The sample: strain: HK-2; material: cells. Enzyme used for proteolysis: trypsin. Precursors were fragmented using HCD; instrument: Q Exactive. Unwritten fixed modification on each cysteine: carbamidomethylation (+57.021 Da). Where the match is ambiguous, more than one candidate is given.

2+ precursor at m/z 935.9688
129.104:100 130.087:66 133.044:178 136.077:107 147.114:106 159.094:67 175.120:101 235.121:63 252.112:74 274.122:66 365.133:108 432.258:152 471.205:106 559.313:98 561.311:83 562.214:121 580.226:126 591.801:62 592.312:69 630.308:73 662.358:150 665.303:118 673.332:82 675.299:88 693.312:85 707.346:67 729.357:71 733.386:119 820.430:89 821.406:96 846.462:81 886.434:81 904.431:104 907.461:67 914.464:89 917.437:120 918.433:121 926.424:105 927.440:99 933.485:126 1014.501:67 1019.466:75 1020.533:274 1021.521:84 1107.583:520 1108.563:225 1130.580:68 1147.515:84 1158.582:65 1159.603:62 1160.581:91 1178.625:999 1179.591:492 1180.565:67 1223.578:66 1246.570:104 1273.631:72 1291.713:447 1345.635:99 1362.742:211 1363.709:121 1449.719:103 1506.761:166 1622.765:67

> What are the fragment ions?
ion	m/z
y1 +K	147.114
y3 +WV	432.258
y4 +E	561.311
y5 +T	662.358
y6 +A	733.386
y9 +SSL	1020.533
y10 +S	1107.583
y11 +A	1178.625
y12 +I	1291.713
y13 +A	1362.742
b3 +FGC	365.133
b6 +GSA	580.226
b7 +I	693.312
y1-H2O	129.104
y1-NH3	130.087
b6-H2O	562.214
b7-H2O	675.299
p-NH3²⁺	927.440
imm. C(cam)	133.044
imm. W	159.094

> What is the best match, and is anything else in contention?
  FGCGSAIASSSLATEWVK: 99%

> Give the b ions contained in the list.
b3, b6 and b7.

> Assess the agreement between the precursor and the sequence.
Error +16.0 ppm vs. calculated m/z 935.9538.

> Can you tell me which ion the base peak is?
m/z: 1178.625 | Ion: y11 | Description: the last 11 residues (ASSSLATEWVK), charge 1+